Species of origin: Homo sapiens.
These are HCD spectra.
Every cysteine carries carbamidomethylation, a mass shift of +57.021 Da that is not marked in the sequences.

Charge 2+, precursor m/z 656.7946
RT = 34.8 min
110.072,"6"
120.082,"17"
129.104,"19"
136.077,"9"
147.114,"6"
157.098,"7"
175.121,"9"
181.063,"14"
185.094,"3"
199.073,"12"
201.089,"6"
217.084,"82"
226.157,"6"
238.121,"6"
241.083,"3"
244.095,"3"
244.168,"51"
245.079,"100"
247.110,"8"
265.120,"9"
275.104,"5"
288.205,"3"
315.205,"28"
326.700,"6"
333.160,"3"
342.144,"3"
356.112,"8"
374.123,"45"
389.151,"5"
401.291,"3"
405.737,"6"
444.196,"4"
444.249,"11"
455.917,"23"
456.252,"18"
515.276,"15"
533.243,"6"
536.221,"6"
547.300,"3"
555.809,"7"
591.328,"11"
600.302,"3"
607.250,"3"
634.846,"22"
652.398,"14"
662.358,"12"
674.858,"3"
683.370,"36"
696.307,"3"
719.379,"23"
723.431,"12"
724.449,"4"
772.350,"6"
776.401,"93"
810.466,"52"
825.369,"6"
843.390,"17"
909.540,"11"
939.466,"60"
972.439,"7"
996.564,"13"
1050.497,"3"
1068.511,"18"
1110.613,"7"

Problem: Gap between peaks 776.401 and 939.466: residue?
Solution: Difference 163.065, in line with tyrosine (Y) (residue mass 163.063).

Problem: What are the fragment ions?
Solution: immonium F at 120.082, y1-H2O at 129.104, immonium Y at 136.077, y1 at 147.114, int(AE) at 201.089, a2 at 217.084, y2-H2O at 226.157, y2 at 244.168, b2 at 245.079, y3 at 315.205, int(GGFA) at 333.160, b3-H2O at 356.112, b3 at 374.123, y4 at 444.249, y6 at 662.358, y7 at 719.379, y8 at 776.401, y9 at 939.466, y10-H2O at 1050.497, y10 at 1068.511

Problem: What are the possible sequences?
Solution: DEEYGGFAEAPK - high